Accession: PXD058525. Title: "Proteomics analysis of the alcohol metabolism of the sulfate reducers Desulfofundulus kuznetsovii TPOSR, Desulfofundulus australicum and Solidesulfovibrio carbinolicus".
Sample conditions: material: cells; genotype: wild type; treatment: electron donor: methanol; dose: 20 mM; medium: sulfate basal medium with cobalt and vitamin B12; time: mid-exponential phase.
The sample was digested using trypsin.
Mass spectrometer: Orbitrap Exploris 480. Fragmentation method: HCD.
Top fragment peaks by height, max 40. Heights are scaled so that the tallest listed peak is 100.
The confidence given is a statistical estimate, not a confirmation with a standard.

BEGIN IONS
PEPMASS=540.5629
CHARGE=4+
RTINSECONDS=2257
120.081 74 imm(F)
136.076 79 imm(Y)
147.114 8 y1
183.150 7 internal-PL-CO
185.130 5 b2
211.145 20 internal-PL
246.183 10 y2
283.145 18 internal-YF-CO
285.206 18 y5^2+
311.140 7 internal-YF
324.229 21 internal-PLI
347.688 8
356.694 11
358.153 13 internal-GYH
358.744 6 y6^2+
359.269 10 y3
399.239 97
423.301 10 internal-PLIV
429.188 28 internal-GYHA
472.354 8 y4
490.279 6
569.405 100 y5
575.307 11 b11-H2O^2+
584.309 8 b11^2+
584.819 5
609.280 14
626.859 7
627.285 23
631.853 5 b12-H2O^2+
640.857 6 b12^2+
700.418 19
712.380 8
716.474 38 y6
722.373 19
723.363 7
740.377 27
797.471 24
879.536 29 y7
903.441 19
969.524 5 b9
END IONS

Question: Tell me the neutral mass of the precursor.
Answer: 2158.222 Da, the result of (m/z minus 1.00728) times 4.

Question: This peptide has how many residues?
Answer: It contains 19 residues.

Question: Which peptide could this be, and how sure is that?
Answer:
  ALLDKGYHAPTIYFPLIVK (0.99)

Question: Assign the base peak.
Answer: For m/z 569.405, the assignment is y5: the last 5 residues (PLIVK), charge 1+.

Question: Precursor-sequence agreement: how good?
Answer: theoretical_mz=540.5620; error=+1.6 ppm.